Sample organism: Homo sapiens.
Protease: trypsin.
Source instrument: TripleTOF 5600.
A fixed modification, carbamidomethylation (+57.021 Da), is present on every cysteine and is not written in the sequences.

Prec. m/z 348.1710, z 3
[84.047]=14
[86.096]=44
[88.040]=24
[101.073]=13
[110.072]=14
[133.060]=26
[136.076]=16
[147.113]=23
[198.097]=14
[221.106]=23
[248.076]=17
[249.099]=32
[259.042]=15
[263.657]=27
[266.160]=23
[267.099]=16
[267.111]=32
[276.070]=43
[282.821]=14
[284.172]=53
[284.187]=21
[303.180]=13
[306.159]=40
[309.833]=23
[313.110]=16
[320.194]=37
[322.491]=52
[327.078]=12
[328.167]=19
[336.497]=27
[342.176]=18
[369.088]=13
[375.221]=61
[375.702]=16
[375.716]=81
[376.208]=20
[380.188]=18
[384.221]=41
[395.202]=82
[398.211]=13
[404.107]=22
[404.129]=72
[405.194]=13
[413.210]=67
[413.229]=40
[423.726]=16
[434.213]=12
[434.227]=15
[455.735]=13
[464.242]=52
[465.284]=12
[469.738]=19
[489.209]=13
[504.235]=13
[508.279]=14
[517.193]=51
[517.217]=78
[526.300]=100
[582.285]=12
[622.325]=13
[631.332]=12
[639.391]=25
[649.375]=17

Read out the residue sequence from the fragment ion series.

The uncharged mass of the precursor at m/z 348.1710 (3+) is 1041.491 Da.

Starting from water plus a proton (19.018), the y series reads from the C-terminus:
y1 147.113: +128.095 = K
y2 284.172: +137.059 = H
y3 413.210: +129.038 = E
y4 526.300: +113.090 = L/I
y5 639.391: +113.091 = L/I
MH+ minus the last y ion: 403.11 = an unresolved gap

Stepping through the b ions from the N-terminus, beginning from a proton (1.007):
b2 276.070: +275.063 = a gap (could be C(+57.02) + D, in either order)
b3 404.129: +128.059 = Q
b4 517.217: +113.088 = L/I

That gives <275.063>QLLEHK; these steps do not settle the rest. I and L are not distinguished.

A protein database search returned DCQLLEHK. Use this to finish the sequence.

- DC(+57.02): calculated 275.058, observed 275.063
The whole peptide comes to 1041.491 Da, against 1041.491 measured.

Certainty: high
Fragment ions: 86.096 (immonium L/I); 88.040 (a1+); 101.073 (immonium Q); 110.072 (immonium H); 147.113 (y1+); 249.099 (int(EH-H2O)); 263.657 (y4++); 266.160 (y2-H2O+); 267.111 (int(EH)); 276.070 (b2+); 284.172 (y2+); 320.194 (y5++); 375.221 (y6-H2O++); 375.716 (y6-NH3++); 384.221 (y6++); 395.202 (y3-H2O+); 404.129 (b3+); 413.210 (y3+); 455.735 (y7-NH3++); 464.242 (y7++); 508.279 (y4-H2O+); 517.217 (b4+); 526.300 (y4+); 639.391 (y5+)